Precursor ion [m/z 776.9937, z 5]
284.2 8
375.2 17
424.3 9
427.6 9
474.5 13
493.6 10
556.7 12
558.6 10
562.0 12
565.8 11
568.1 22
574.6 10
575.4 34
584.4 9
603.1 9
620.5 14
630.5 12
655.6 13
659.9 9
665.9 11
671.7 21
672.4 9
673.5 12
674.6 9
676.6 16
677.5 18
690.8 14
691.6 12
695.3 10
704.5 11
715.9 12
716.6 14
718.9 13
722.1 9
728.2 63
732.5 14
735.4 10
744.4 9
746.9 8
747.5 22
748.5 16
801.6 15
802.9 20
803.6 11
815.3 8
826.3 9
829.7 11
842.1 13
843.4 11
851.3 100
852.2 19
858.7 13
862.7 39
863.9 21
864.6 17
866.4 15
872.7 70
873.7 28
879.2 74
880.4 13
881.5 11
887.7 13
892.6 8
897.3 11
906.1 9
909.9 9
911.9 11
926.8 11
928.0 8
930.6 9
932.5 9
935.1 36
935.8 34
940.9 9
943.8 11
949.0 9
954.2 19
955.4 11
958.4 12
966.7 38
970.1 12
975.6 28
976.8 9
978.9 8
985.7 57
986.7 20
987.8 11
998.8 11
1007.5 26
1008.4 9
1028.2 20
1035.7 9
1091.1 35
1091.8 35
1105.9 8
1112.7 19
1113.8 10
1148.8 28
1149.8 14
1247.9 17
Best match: KGSITSVQAIYVPADDLTDPAPATTFAHLDATTVLSR with a potassium ion in place of a proton (+37.956 Da) (unlocalised) [90%]
Neutral mass: 3879.932 Da
Fragment ions:
y16(2+) 851.3
y25(3+) 879.2
b9 872.7
b10 985.7
y8 862.7
y18(2+) 935.1
b21(2+) 1091.1
y5 575.4
b9+i 873.7
b11 1148.8
y9 975.6
y7 747.5
b10+i 986.7
y10 1112.7
b12 1247.9
y6 676.6
b8 801.6
b11+i 1149.8
y4 474.5
b7 673.5
y10+i 1113.8
b10(2+) 493.6
b18(2+) 930.6
y9+i 976.8

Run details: Species: Ovis aries. Granulosa cells lysed in SDS buffer; 50 µg protein run on SDS-PAGE, cut into 4 strips, in-gel reduced, alkylated, trypsin digested, C18 cleaned; nanoLC (C18, 90 min gradient) on LTQ Orbitrap Velos Pro, positive DDA top-20 CID. Recorded for this sample: strain: Ile-de-France; material: granulosa cells from preovulatory follicles; fraction: gel band 2. The sample was digested using trypsin. Recorded on LTQ Orbitrap Velos. Fragment tolerance: 0.5 m/z.